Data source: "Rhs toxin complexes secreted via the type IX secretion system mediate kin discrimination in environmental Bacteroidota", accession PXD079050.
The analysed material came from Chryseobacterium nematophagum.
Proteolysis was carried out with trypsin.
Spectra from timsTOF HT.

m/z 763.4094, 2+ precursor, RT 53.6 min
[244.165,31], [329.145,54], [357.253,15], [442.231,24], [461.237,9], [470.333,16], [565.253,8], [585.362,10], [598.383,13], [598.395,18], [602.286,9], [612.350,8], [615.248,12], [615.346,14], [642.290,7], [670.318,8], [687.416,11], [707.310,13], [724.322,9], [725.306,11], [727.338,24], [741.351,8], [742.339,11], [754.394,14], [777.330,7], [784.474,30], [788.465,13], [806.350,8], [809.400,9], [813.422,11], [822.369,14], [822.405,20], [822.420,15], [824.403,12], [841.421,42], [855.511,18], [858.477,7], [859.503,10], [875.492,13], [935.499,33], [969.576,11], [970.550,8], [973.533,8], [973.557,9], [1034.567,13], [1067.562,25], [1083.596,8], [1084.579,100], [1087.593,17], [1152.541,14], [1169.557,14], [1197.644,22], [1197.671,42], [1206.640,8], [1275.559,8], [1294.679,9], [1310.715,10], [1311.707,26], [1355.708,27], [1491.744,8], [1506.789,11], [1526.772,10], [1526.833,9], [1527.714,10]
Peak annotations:
m/z 935.499: y8+
m/z 1034.567: y9+
m/z 1310.715: y11+
Assignment: SQLYVLGIDFSQR - 90%
Mods: none
Molecular formula: C69H108N18O21
Theoretical neutral mass: 1524.7936 Da
Error: +6.9 ppm
Bond coverage: 3 of 12
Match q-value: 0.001
Source protein: M1 family peptidase (D1632_02925, A0A3M7LHB6)
Taxon: Chryseobacterium nematophagum
Measured neutral mass: 1524.804 Da
Probably co-isolated: DVNLNNAWQLIPK (2+, m/z 762.91): y2+ 244.165, b3+ 329.145, y3+ 357.253, b4+ 442.231, y4+ 470.333, y5+ 598.395, b6+ 670.318, b7+ 741.351, y6+ 784.474, y7+ 855.511, y9+ 1083.596